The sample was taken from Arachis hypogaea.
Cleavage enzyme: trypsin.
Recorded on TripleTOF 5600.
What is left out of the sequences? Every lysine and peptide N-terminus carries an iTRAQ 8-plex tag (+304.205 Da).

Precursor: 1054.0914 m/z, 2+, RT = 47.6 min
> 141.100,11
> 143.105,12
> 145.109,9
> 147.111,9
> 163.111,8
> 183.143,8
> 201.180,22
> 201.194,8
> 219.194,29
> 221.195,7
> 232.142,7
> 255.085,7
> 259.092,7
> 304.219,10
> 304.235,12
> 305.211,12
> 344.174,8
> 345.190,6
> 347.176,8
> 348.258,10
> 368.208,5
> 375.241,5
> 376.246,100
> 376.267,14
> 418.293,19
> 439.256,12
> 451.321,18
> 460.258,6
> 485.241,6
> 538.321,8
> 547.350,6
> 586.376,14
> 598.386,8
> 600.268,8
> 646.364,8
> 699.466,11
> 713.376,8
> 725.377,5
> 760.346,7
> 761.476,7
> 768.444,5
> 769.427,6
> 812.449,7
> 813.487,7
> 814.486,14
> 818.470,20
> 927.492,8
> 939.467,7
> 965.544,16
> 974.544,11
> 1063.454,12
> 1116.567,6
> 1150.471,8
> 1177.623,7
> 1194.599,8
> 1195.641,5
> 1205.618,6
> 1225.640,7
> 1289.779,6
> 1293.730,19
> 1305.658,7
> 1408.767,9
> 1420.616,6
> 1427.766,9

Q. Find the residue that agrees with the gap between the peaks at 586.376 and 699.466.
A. The step is 113.090; leucine or isoleucine (L/I) has residue mass 113.084 and matches it.

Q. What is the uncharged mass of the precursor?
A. 2106.168 Da [(m/z − 1.00728) × 2].

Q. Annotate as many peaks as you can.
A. 451.321 (y1 +K), 598.386 (y2 +F), 818.470 (y4 +GY), 965.544 (y5 +F), 1293.730 (y8 +VTQ), 1408.767 (y9 +D), 376.246 (b1 +A), 586.376 (b3 +PL), 699.466 (b4 +I), 814.486 (b5 +D), 1177.623 (y7-NH3), 348.258 (a1), 439.256 (internal PLID), 538.321 (internal PLIDV), 305.211 (tag ion)

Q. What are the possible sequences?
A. {"APLIDVTQFGYFK": 0.99}

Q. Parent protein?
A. Large ribosomal subunit protein uL15/eL18 domain-containing protein (Ahy_A01g002181, A0A445EQG0), residues 131 to 143.

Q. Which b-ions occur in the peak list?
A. b1, b3, b4 and b5.